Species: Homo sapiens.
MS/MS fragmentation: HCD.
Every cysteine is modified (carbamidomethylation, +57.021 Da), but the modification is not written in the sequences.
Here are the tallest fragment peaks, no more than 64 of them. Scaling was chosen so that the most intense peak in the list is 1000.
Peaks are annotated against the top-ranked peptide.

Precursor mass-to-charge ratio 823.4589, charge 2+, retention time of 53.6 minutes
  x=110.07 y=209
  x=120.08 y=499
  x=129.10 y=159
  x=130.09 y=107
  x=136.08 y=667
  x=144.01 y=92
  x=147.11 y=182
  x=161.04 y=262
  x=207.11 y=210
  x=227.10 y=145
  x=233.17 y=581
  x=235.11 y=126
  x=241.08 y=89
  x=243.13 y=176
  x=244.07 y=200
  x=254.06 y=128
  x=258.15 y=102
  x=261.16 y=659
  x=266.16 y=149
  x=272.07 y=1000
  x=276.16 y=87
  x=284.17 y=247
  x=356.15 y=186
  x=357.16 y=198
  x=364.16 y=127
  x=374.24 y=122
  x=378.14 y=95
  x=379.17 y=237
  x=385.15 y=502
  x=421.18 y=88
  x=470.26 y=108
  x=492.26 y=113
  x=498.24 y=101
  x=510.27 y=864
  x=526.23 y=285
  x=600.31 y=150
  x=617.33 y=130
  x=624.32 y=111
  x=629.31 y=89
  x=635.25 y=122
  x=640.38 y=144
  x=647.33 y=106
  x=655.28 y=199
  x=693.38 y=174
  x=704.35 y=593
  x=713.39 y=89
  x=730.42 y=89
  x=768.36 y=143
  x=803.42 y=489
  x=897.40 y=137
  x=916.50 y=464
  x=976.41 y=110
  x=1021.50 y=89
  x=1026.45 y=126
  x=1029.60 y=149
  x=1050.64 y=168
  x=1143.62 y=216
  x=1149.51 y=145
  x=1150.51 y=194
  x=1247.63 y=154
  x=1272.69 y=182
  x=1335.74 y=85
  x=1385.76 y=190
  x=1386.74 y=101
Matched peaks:
immonium H 110.07
immonium F 120.08
y1-H2O 129.10
y1-NH3 130.09
y1 147.11
int. PE 227.10
a2 233.17
int. LQ[Deamidated] 243.13
b2 261.16
y2-H2O 266.16
y2 284.17
int. HPE 364.16
b3 374.24
int. LLQ[Deamidated]N 470.26
y4-H2O 492.26
y4 510.27
b5-NH3 600.31
b5 617.33
y5-H2O 629.31
y5 647.33
y12++ 693.38
y6 704.35
b6-NH3 713.39
b6 730.42
y7 803.42
y8 916.50
y9 1029.60
y10 1143.62
y11 1272.69
y12 1385.76
Candidate: FLLQ[Deamidated]NLLVGHPEHK
Probability correct: 0.98
Modified residues: deamidation on Q4
Formula: C77H120N20O20
Calculated mass: 1644.8988 Da
Precursor mass error: +2.7 ppm
Cleavages seen: 11 of 13
Source protein: Hsp70-binding protein 1 (HSPBP1, Q9NZL4)
Position in protein: 252-265
Precursor neutral mass: 1644.903 Da
Residues whose order the peaks leave open: F1-L2, P11-E12